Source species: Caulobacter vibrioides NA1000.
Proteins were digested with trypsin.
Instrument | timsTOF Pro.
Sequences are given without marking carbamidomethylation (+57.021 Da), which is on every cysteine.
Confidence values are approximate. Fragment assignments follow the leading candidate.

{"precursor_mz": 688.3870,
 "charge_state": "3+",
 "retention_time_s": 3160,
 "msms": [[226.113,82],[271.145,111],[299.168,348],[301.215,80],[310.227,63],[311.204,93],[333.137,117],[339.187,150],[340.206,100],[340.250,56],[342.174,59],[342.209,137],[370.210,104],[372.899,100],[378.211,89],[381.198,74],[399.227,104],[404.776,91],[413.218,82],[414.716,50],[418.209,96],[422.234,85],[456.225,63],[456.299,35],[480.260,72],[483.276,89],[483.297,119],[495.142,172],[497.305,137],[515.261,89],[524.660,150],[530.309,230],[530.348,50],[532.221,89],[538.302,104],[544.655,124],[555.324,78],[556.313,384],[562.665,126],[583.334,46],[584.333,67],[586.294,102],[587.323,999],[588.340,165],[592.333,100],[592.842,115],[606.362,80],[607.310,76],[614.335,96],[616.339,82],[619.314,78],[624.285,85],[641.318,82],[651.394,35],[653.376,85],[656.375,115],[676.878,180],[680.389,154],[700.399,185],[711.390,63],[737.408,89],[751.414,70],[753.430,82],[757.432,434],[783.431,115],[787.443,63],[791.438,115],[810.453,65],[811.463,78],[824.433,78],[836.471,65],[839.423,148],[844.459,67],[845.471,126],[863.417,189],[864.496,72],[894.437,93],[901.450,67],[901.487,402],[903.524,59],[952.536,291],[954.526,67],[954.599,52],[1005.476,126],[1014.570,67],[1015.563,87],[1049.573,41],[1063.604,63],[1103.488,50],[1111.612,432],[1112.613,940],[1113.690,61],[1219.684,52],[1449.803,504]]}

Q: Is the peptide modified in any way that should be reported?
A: No, there is none to report.

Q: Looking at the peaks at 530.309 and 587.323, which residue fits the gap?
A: It works out to 57.014, which fits glycine (G) (residue mass 57.021).

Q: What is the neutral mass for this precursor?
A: First m/z − 1.00728, then × 3: 2062.139 Da.

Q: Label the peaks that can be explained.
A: 530.309 is y4, 587.323 is y5 +G, 700.399 is y6 +L, 757.432 is y7 +G, 844.459 is y8 +S, 901.487 is y9 +G, 1014.570 is y10 +I, 1111.612 is y11 +P, 556.313 is y11(2+), 676.878 is y14(2+) +LGA, 1449.803 is y15 +P, 299.168 is b4, 370.210 is b5 +A, 483.297 is b6 +I, 614.335 is b7 +M, 711.390 is b8 +P, 952.536 is b11 +LGA, 1049.573 is b12 +P, 1219.684 is b14 +IG, 413.218 is int AIMP

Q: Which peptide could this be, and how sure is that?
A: AGAVAIMPLGAPIGSGLGIQNR
Probability: 99%
Could also be: none

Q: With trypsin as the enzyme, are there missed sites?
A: None present.

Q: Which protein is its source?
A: Thiazole synthase (thiG, B8GWN0), residues 160 to 181.